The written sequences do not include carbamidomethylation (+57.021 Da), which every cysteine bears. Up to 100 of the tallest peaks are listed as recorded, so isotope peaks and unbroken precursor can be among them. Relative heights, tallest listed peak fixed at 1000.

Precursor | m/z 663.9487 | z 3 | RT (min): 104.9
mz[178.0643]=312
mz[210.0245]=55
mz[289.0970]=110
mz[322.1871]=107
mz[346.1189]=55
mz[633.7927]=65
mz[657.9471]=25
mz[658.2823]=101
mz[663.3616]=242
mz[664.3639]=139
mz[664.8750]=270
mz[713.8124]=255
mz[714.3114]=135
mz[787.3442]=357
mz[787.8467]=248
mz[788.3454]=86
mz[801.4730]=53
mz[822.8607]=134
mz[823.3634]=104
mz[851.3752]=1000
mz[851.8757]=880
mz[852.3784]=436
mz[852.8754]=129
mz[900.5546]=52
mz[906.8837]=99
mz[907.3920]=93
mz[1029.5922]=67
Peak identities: 289.0970 = b2, 322.1871 = y2, 346.1189 = b3, 633.7927 = y10^2+, 657.9471 = parent-H2O^3+, 658.2823 = parent-NH3^3+, 713.8124 = y11^2+, 714.3114 = y11^2+ M+1, 787.3442 = y12^2+, 787.8467 = y12^2+ M+1, 788.3454 = y12^2+ M+2, 822.8607 = y13^2+, 823.3634 = y13^2+ M+1, 851.3752 = y14^2+, 851.8757 = y14^2+ M+1, 852.3784 = y14^2+ M+2, 852.8754 = y14^2+ M+3, 906.8837 = y15-NH3^2+, 907.3920 = y15-NH3^2+ M+1
Putative IDs: {"CQGAFCSRPQMSEEFR": "90%"}
PTMs: only the fixed ones
Formula: C81H124N26O27S3
Error: -2.4 ppm
Intensity explained: 79%
Cleavages seen: 6 of 15
Organism: Pseudomonas putida
Order not shown by the fragments: C1-Q2, S7-E14, F15-R16

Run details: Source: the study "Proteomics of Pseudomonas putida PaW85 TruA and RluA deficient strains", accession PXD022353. Organism(s): Pseudomonas putida KT2440. The sample: strain: PaW85 (KT2440 isogenic); material: whole cells; genotype: rluA deletion; medium: M9 glucose + casamino acids; time: mid-log phase. The protease here was trypsin. Analysis was carried out on LTQ Orbitrap XL.